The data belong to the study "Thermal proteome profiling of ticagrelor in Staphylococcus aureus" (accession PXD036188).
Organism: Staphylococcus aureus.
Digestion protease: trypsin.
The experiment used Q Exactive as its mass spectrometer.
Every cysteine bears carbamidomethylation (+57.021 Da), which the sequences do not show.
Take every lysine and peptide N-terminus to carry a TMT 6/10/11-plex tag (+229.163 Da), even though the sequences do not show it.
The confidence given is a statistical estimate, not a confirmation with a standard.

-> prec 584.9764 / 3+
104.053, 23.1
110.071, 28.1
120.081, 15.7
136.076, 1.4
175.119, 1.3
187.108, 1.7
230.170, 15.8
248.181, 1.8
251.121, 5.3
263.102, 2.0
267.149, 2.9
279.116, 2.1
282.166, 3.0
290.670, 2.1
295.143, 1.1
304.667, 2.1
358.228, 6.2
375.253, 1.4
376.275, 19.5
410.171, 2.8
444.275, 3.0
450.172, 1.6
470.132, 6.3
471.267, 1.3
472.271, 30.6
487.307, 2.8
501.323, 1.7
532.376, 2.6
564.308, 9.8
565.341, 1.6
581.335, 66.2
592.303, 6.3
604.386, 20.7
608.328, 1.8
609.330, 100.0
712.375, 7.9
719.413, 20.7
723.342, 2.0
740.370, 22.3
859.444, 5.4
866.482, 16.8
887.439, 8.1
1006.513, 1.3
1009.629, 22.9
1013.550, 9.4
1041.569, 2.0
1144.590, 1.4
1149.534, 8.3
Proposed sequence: QNHMFFDVEK - 99%
PTMs: only the fixed ones; Bonds covered: 8 of 9; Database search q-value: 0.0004; Protein: Aconitate hydratase A (acnA, P63433); Position in protein: 346-355
Ions assigned: 104.053 [imm(M)], 110.071 [imm(H)], 120.081 [imm(F)], 230.170 [cleaved tag], 251.121 [int(MF-CO)], 263.102 [int(FD)], 267.149 [int(FF-CO)], 279.116 [int(MF)], 295.143 [int(FF)], 358.228 [b1], 376.275 [y1], 410.171 [int(FFD)], 444.275 [a2], 472.271 [b2], 487.307 [y2-H2O], 581.335 [a3], 592.303 [b3-NH3], 604.386 [y3], 609.330 [b3], 712.375 [a4], 719.413 [y4], 723.342 [b4-NH3], 740.370 [b4], 859.444 [a5], 866.482 [y5], 887.439 [b5], 1013.550 [y6], 1144.590 [y7], 1149.534 [b7]